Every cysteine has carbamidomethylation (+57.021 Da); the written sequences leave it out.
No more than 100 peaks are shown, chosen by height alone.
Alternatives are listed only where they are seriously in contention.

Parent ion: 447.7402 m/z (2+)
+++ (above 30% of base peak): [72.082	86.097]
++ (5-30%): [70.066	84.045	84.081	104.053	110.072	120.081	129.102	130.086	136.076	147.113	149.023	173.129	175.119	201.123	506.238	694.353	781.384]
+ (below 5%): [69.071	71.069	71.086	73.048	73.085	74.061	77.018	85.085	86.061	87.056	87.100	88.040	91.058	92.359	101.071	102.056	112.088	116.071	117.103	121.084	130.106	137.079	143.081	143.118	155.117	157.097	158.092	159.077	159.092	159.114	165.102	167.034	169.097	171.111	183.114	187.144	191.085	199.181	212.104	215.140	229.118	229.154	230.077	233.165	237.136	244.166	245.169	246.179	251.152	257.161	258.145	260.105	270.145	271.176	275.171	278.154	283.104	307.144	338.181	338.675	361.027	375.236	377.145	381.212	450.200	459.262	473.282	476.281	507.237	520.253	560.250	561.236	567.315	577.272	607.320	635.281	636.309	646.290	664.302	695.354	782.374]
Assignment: ISSMTSIR [0.35]; LSSMTSLR [0.30]; LSSMTSIR [0.30]
Precursor neutral mass: 893.466 Da
Explained peaks for the leading candidate: 74.061 = immonium T, 86.097 = immonium L/I, 87.100 = immonium L/I 13C, 104.053 = immonium M, 112.088 = immonium R-NH3, 158.092 = y1-NH3, 173.129 = a2, 175.119 = y1, 183.114 = b2-H2O, 201.123 = b2, 270.145 = b3-H2O, 271.176 = y2-NH3, 338.675 = y6-H2O^2, 375.236 = y3, 476.281 = y4, 607.320 = y5, 694.353 = y6, 695.354 = y6 13C, 781.384 = y7
Probably co-isolated: RFSDASVQGDMK (3+, m/z 447.55): 147.113 = y1, 278.154 = y2, 450.200 = y4, 506.238 = b4, 577.272 = b5, 664.302 = b6

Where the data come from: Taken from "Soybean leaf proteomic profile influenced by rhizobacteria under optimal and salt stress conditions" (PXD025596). The analysed material came from Glycine max. Soybean seeds were inoculated with the rhizobacteria Rhizobium sp. SL42, Hydrogenophaga sp. SL48, or both, with or without Bradyrhizobium japonicum, and grown under optimal or 150 mM NaCl conditions. Leaf proteomes were compared between inoculated and control plants to study growth promotion and salt stress responses. Recorded for this sample: material: leaf; setting: growth chamber, vermiculite; time: 28 days after planting. Proteins were cut into peptides with trypsin. These spectra were measured on Q Exactive HF.